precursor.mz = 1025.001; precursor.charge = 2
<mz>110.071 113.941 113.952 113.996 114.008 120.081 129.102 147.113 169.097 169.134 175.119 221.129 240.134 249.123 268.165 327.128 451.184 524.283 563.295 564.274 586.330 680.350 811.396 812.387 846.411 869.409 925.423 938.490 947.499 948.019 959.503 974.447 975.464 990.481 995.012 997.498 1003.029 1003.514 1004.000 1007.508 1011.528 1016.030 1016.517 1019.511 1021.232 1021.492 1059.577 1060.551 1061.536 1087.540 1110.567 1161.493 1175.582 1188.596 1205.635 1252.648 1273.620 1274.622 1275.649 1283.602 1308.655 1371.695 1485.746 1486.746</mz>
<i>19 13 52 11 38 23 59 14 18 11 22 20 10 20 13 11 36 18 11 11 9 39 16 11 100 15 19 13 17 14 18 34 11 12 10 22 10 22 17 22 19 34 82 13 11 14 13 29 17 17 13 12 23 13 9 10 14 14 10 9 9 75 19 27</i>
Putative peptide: TSFDINPVDTIPGEGYAPR
Est. probability: 99%
Other contenders: none in contention
Calculated mass: 2047.9851 Da; Cleavages seen: 10 of 18; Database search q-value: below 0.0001; From protein: DUF1015 domain-containing protein (Amuc_0704, B2UQ06); Neutral mass: 2047.987 Da
Fragment ions:
- 846.411: y8
- 1371.695: y13
- 451.184: b4
- 1060.551: y10
- 1486.746: y14 13C
- 1175.582: y11
- 120.081: Imm-F
- 175.119: y1
- 1485.746: y14
- 959.503: y9
- 1274.622: y12
- 268.165: internal IPG
- 563.295: y5
- 564.274: b5
- 1283.602: b12-NH3

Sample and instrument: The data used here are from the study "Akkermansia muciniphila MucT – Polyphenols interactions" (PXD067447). This one is from Akkermansia muciniphila ATCC BAA-835. Experimental condition: strain: MucT (ATCC BAA-835); material: cells; medium: basal medium; treatment: vehicle control; time: 21 h. Protein cleavage by trypsin. Spectra from Orbitrap Exploris 480, fragmentation method HCD.